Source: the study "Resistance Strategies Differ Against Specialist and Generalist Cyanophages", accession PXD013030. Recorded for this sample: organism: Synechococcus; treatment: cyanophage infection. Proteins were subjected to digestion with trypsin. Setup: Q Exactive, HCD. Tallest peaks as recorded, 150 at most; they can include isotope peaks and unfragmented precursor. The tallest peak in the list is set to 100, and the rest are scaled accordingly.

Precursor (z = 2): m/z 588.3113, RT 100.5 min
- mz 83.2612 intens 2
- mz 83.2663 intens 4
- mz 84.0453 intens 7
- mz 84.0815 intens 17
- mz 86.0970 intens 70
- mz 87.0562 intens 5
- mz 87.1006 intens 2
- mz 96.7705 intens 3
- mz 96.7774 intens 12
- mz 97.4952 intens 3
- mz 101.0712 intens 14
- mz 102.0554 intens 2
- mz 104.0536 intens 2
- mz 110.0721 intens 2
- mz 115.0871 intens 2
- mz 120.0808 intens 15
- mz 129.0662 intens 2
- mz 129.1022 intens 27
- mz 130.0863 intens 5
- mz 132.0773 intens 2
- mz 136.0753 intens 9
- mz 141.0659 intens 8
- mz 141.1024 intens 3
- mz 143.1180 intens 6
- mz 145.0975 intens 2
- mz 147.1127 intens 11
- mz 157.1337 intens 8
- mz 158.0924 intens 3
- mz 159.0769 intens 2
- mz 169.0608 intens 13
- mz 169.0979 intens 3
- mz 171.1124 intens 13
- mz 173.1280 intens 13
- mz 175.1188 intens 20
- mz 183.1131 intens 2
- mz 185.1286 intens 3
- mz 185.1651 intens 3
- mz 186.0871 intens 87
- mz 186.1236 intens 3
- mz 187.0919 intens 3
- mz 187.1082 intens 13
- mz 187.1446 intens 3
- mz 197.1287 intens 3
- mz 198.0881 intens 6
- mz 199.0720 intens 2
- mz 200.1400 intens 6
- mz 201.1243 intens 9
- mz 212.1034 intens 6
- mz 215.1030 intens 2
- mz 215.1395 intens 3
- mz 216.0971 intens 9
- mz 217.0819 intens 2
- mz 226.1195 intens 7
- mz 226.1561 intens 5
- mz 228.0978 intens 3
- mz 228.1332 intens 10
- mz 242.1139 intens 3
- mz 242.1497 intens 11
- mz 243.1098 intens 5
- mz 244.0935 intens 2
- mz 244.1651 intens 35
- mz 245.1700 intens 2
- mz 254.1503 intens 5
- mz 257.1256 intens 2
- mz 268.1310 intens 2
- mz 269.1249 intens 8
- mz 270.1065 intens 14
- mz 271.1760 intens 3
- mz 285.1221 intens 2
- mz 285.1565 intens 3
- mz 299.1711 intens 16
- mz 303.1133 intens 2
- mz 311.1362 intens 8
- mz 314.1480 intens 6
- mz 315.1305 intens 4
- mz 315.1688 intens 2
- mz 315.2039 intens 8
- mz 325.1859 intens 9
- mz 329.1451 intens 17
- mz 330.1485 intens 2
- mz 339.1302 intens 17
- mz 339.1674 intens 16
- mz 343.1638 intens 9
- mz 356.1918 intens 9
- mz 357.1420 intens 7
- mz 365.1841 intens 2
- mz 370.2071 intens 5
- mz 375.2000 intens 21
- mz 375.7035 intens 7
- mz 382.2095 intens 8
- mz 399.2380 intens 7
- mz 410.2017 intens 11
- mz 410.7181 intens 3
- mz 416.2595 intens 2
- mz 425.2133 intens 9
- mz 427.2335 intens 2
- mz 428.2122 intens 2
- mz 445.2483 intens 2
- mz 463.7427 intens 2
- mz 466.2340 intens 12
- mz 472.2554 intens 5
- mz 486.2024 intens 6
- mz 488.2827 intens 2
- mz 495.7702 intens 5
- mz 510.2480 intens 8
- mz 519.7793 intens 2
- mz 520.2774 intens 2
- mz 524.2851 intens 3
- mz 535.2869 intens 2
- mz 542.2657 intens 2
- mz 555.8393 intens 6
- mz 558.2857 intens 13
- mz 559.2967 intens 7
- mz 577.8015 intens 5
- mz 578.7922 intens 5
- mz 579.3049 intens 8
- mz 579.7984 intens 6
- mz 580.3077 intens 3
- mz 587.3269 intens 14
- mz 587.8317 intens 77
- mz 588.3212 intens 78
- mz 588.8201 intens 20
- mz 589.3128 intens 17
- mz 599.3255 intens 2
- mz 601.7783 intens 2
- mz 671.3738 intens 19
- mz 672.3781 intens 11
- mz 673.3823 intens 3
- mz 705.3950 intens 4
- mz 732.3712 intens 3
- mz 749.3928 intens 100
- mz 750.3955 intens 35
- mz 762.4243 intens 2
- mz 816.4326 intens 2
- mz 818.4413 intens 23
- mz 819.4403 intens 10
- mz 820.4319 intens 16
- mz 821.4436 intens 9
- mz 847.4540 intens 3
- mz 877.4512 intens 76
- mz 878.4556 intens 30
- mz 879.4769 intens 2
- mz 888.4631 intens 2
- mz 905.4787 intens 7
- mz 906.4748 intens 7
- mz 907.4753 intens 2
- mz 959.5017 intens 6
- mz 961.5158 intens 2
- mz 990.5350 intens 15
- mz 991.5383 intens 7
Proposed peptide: ANIGAPQVSYR
Confidence in the match: high
Alternative assignments: none in contention
Modifications: none
Molecular formula: C51H82N16O16
Calculated monoisotopic mass: 1174.6095 Da
Error: -1.2 ppm
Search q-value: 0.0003
Measured neutral mass: 1174.608 Da
Cleavage: one end was not made by the enzyme
Stretches of unproven order: A1-N2, Q7-V8, S9-Y10
Assigned peaks: y6 at 749.3928, b2 at 186.0871, y8 at 877.4512, immonium L/I at 86.0970, y6 M+1 at 750.3955, y8 M+1 at 878.4556, y6(2+) at 375.2000, y1 at 175.1188, b3 at 299.1711, y7 at 820.4319, b4-NH3 at 339.1674, y9 at 990.5350, immonium Q at 101.0712, int(VS) at 187.1082, b2-NH3 at 169.0608, int(IG) at 171.1124, int(IGA) at 242.1497, b5-NH3 at 410.2017, int(NI) at 228.1332, y3 at 425.2133, b4 at 356.1918, int(PQV) at 325.1859, immonium Y at 136.0753, precursor-H2O(2+) at 579.3049, y6(2+) M+1 at 375.7035, y9 M+1 at 991.5383, immonium Q-NH3 at 84.0453, int(PQ) at 226.1195, int(NI-CO) at 200.1400, precursor-NH3(2+) at 579.7984, int(IG-CO) at 143.1180, immonium N at 87.0562, y9(2+) at 495.7702, b2 M+1 at 187.0919, y6-NH3 at 732.3712, y7(2+) at 410.7181, int(AP) at 169.0979, b6 at 524.2851, int(AP-CO) at 141.1024, a2 at 158.0924, int(NIG) at 285.1565, a3 at 271.1760, int(GA) at 129.0662, b5 at 427.2335, immonium L/I M+1 at 87.1006